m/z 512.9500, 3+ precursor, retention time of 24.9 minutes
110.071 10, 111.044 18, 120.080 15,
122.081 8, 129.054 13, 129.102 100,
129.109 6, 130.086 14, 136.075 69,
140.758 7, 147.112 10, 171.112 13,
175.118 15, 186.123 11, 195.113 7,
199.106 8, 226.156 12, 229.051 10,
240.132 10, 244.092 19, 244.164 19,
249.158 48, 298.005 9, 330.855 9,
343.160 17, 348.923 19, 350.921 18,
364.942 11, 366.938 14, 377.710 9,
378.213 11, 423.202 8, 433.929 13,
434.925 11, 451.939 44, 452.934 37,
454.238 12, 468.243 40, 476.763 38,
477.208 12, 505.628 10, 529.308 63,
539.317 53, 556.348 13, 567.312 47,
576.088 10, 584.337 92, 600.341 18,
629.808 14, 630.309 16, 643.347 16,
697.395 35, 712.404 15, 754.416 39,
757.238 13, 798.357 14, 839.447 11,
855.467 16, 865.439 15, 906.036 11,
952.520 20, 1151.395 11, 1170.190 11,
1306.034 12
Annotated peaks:
y1 147.112
y2 244.164
y5 600.341
y6 697.395
y7 754.416
y7++ 377.710
y8 855.467
y9 952.520
y9++ 476.763
b5 584.337
b8 839.447
y1-H2O 129.102
y1-NH3 130.086
b4-NH3 468.243
b5-NH3 567.312
internal-ENV 343.160
internal-PNNK 454.238
y7++ 13C 378.213
Top candidate: KIENVPTGPNNKPK selected as M+1 0.90
Formula: C67H114N20O21; Theoretical neutral mass: 1534.8467 Da; Intensity explained: 41%; Bond coverage: 7 of 13; Protein's organism: Homo sapiens; Order taken from the database: K1-V5, N10-K12

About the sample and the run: Sample source (organism): Homo sapiens. Enzyme used for proteolysis: trypsin. Ions fragmented via HCD.